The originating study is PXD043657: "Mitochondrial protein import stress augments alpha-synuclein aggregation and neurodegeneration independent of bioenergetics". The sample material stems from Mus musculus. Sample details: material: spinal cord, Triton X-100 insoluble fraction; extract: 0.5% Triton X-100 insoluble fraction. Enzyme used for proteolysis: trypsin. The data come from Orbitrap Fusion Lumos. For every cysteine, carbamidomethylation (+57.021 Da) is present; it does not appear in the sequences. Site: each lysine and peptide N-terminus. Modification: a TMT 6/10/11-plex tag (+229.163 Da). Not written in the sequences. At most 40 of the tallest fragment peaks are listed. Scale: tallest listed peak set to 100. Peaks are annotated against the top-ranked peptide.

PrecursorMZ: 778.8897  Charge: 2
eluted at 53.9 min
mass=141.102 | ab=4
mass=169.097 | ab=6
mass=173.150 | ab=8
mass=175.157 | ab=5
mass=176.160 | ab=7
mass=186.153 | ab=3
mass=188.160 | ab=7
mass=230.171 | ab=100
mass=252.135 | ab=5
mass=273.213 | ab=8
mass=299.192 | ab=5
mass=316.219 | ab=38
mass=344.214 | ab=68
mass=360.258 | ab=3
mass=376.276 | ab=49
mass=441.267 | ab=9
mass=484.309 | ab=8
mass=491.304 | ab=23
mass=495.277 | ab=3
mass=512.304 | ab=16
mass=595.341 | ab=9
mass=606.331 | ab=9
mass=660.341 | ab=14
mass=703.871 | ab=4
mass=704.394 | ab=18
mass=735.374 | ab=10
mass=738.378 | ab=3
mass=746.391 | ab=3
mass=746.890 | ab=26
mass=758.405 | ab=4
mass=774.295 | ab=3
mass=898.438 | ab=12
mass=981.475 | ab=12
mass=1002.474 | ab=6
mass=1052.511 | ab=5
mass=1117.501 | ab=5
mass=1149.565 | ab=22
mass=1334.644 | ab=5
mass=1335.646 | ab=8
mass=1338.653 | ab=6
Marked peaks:
m/z 141.102: int PA-CO
m/z 169.097: int PA
m/z 230.171: cleaved tag
m/z 316.219: a1
m/z 344.214: b1
m/z 376.276: y1
m/z 441.267: b2
m/z 484.309: a3
m/z 491.304: y2
m/z 495.277: b3-NH3
m/z 512.304: b3
m/z 595.341: b4-CH4SO
m/z 606.331: y3
m/z 735.374: y4
m/z 746.890: precursor-CH4SO++
m/z 758.405: b5-CH4SO
m/z 898.438: y5
m/z 981.475: y6-CH4SO
m/z 1002.474: b7-CH4SO
m/z 1052.511: y7-CH4SO
m/z 1117.501: b8-CH4SO
m/z 1149.565: y8-CH4SO
Suggested sequence: NPAM[Oxidation]YEN[Deamidated]DK
ID confidence: 0.99
Alternative assignments: none in contention
Chemical formula: C61[13C]8H107N13[15N]2O23S
Error: +3.5 ppm
Explained intensity: 79%
Bonds covered: 8 of 8
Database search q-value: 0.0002
Protein: Cytochrome b-c1 complex subunit 8 (Uqcrq, Q9CQ69)
Residues: 74-82
Observed mass: 1555.765 Da
Residues the ladder does not order: none